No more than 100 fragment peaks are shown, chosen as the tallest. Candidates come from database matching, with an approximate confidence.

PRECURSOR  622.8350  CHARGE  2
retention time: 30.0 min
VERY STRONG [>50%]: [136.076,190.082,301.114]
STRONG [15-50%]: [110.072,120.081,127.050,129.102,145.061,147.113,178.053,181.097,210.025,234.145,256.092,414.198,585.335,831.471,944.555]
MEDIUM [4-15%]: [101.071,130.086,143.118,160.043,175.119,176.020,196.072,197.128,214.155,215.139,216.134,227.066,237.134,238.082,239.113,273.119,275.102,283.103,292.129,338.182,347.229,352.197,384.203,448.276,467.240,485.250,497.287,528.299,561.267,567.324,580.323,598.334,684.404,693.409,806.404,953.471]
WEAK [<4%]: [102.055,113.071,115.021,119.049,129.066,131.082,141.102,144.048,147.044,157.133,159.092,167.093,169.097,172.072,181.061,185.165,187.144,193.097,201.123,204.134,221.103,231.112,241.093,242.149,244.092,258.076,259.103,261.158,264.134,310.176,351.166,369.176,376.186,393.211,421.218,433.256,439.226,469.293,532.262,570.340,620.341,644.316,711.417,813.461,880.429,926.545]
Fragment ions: y1 +K = 147.113, y2 +S = 234.145, y3 +I = 347.229, y4 +T = 448.276, y5 +H = 585.335, y6 +V = 684.404, y7 +F = 831.471, y8 +I = 944.555, b2 +(cam)-DQ = 301.114, b3 +I = 414.198, b4 +F = 561.267, y1-H2O = 129.102, y1-NH3 = 130.086, y2-H2O = 216.134, y5-H2O = 567.324, y7-H2O = 813.461, y8-H2O = 926.545, y9-NH3++ = 528.299, b2-H2O = 283.103, b7-H2O = 880.429, a1 = 145.061, a2 = 273.119, internal-VHT = 338.182, internal-HTI = 352.197, internal-FVH = 384.203, internal-HTIS = 439.226, internal-FVHT = 485.250, internal-IFVH = 497.287, Imm-Q = 101.071, Imm-H = 110.072, Imm-F = 120.081
Candidate: (cam)-DQIFVHTISK
Conf.: likely
Next best: none

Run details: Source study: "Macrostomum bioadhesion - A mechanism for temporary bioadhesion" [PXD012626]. Biological source: Macrostomum lignano. The study identifies the proteins behind temporary adhesion in the flatworm Macrostomum lignano. Adhesive footprints from intact and tail-amputated worms, deglycosylated tail tissue, and lectin PNA pull-downs with blocked-lectin controls were analysed by LC-MS/MS after digestion with different proteases. The sample: strain: DV1; material: adhesive footprints. The proteins had been digested by trypsin. The mass spectrometer used was Q Exactive, with HCD as the fragmentation method.